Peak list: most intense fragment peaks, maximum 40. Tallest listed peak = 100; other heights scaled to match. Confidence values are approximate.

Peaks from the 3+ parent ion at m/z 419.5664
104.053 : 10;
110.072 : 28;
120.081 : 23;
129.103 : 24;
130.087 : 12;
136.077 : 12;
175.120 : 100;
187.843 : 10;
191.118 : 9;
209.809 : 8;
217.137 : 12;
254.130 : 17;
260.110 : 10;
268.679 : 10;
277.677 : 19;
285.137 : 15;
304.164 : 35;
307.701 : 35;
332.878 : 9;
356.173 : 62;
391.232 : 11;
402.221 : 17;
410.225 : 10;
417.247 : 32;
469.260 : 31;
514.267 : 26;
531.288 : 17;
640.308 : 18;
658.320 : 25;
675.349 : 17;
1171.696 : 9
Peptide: AFHIIGSNLER
How sure: near certain, 99%
Not ruled out: nothing close
Modified residues: none
Formula: C56H89N17O16
Mass error: +8.0 ppm
Explained intensity: 62%
Bond coverage: 7 of 10
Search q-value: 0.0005
Fragment matches: 110.072: imm H; 120.081: imm F; 175.120: y(1); 191.118: a(2); 285.137: int(FH); 304.164: y(2); 356.173: b(3); 417.247: y(3); 469.260: b(4); 514.267: y(4)-NH3; 531.288: y(4); 658.320: y(6)-NH3; 675.349: y(6)

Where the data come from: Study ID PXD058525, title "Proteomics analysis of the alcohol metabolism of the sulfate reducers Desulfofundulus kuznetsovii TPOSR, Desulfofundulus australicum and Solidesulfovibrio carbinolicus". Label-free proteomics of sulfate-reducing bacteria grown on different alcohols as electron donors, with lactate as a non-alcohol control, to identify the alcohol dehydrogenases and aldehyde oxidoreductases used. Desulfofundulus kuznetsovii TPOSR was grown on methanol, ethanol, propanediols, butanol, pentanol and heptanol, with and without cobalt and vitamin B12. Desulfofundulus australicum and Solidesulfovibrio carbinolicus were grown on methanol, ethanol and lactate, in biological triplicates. Mid-exponential cells pelleted, sonicated, reduced (DTT), urea-denatured, acrylamide-alkylated, protein aggregation capture on magnetic beads, on-bead trypsin digestion, C8 cleanup; label-free nLC-MS/MS on Orbitrap Exploris 480. Recorded for this sample: material: cells; genotype: wild type; treatment: electron donor: methanol; dose: 20 mM; medium: sulfate basal medium with cobalt and vitamin B12; time: mid-exponential phase. The peptides result from digestion with trypsin. Fragmentation was carried out by HCD, with Orbitrap Exploris 480 as the instrument.